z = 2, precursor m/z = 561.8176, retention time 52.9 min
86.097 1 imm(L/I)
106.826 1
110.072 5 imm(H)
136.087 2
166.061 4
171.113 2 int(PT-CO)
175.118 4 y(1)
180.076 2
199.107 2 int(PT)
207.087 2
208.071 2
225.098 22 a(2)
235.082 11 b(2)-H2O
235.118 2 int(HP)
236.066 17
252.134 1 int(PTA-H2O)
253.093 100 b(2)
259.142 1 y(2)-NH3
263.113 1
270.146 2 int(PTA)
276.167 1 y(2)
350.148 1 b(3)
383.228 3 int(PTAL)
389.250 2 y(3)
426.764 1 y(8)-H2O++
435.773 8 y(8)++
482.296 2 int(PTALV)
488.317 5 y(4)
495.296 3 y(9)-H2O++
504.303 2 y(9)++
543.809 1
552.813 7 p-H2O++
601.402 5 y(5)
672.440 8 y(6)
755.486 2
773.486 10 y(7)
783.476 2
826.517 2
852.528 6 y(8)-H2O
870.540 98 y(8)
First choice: DHPTALVLTR [confident]
Formula: C49H83N15O15
Calculated mass: 1121.6193 Da
Precursor error: +1.2 ppm
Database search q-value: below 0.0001
Source protein: Transketolase (BATR1942_06975, A0ABM5LWU4)
Position in protein: 511-520

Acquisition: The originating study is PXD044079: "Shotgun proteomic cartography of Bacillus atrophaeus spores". Taxonomy: Bacillus atrophaeus ATCC 9372. Experimental condition: strain: ATCC 9372; material: spores; extract: SDS-PAGE single band, trypsin digest. Proteins were proteolysed with trypsin. MS used: Q Exactive HF.